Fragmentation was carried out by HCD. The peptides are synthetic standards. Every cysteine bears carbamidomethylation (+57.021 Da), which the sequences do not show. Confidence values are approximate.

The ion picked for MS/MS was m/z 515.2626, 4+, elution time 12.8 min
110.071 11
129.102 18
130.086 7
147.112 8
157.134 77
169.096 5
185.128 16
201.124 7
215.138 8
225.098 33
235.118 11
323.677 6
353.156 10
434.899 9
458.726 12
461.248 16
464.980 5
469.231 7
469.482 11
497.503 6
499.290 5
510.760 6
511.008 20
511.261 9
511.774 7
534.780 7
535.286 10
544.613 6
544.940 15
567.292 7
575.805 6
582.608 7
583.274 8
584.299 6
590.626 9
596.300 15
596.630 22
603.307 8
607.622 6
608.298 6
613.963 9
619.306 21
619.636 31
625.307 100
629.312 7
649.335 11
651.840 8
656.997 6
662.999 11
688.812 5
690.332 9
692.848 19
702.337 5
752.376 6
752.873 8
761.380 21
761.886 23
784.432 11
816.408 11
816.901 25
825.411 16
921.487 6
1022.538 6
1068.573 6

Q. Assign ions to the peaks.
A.
147.112 → y1
499.290 → y5
784.432 → y7
921.487 → y8
461.248 → y8++
1022.538 → y9
511.774 → y9++
575.805 → y10++
649.335 → y11++
692.848 → y12++
825.411 → y14++
596.300 → y15+++
625.307 → y16+++
469.231 → y16++++
662.999 → y17+++
497.503 → y17++++
185.128 → b2
761.380 → b7
702.337 → b12++
129.102 → y1-H2O
130.086 → y1-NH3
567.292 → y10-NH3++
752.376 → y13-H2O++
752.873 → y13-NH3++
816.408 → y14-H2O++
816.901 → y14-NH3++
157.134 → a2
510.760 → p-H2O++++
511.008 → p-NH3++++
201.124 → int. IS
225.098 → int. SH
353.156 → int. SHQ
110.071 → immonium H
469.482 → y16++++ iso1
511.261 → p-NH3++++ iso1
596.630 → y15+++ iso1

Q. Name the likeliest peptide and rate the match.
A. {"AISHQHSFQTHERPPTGK": "99%"}